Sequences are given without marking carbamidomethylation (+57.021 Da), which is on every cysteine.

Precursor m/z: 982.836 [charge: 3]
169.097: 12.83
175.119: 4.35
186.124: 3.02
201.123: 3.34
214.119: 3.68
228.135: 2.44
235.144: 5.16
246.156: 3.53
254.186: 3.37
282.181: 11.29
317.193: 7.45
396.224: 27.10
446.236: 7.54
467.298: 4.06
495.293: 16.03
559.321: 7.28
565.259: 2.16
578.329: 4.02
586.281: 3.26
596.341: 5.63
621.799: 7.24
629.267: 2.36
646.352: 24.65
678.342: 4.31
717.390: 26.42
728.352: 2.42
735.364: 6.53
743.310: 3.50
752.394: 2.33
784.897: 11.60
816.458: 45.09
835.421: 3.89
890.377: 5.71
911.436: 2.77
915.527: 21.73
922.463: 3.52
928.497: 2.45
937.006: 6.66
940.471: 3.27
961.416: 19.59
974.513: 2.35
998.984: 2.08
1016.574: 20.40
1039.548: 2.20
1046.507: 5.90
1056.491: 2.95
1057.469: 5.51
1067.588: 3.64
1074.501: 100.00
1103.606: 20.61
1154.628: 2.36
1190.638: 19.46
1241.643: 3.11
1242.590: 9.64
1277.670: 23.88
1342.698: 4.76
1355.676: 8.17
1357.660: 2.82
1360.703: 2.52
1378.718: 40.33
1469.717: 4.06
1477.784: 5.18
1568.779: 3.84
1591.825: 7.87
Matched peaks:
mz,ion
175.119,y1 +R
246.156,y2 +A
317.193,y3 +A
446.236,y4 +E
559.321,y5 +L
646.352,y6 +S
717.390,y7 +A
816.458,y8 +V
915.527,y9 +V
1016.574,y10 +T
1103.606,y11 +S
1190.638,y12 +S
1277.670,y13 +S
1378.718,y14 +T
1477.784,y15 +V
1591.825,y16 +N
937.006,y19++ +PAI
629.267,b5
743.310,b6 +N
890.377,b7 +F
961.416,b8 +A
1074.501,b9 +I
586.281,b10++ +P
1242.590,b11 +A
621.799,b11++
1355.676,b12 +I
678.342,b12++
1469.717,b13 +N
735.364,b13++
1568.779,b14 +V
784.897,b14++
835.421,b15++ +T
1360.703,y14-H2O
928.497,y19-NH3++
1056.491,b9-H2O
1057.469,b9-NH3
1046.507,a9
169.097,internal-PA
186.124,internal-NV-CO
201.123,internal-VT
214.119,internal-NV
228.135,internal-IN
282.181,internal-AIP
396.224,internal-PAIN
495.293,internal-PAINV
596.341,internal-PAINVT
Leading candidate: YAQEHNFAIPAINVTSSSTVVASLEAAR, 99%
Molecular formula: C129H204N36O43
Calculated mass: 2945.4883 Da
Bond coverage: 23 of 27
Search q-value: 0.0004
Residues the ladder does not order: Y1-H5

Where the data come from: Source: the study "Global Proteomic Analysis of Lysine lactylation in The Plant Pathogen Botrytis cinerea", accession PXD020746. Sample details: organism: Botrytis cinerea; strain: B05.10; material: mycelium; genotype: wild type; medium: YEPD; extract: anti-lactyllysine enriched tryptic peptides. The protease here was trypsin. Recorded with HCD fragmentation (instrument: Q Exactive HF).